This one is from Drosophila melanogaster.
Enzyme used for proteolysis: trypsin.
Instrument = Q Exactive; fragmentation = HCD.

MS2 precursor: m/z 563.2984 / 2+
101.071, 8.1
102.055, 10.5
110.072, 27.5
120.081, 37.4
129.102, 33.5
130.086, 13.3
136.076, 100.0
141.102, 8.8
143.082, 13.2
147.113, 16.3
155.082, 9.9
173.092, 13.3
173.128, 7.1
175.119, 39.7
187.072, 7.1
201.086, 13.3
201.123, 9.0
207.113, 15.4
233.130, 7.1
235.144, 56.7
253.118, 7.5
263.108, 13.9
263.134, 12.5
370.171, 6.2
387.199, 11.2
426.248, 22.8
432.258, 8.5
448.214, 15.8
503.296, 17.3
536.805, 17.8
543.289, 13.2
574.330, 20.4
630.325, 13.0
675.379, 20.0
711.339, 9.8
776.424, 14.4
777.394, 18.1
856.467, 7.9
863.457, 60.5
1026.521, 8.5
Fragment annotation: imm Y (136.076), y9 (863.457), a2 (235.144), y1 (175.119), y6 (574.330), y7 (675.379), y5 (503.296), y8 (776.424), internal-TA (173.092), internal-AA (143.082), b2 (263.134), internal-TA-H2O (155.082), y4 (432.258), y10 (1026.521)
Top candidate: VYSTTAAASVR (very high, 99%)
Precursor mass error: -0.3 ppm; Share of listed intensity explained: 52%; Bond coverage: 8 of 10; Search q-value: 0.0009; Precursor neutral mass: 1124.582 Da; Residues the ladder does not order: A8-V10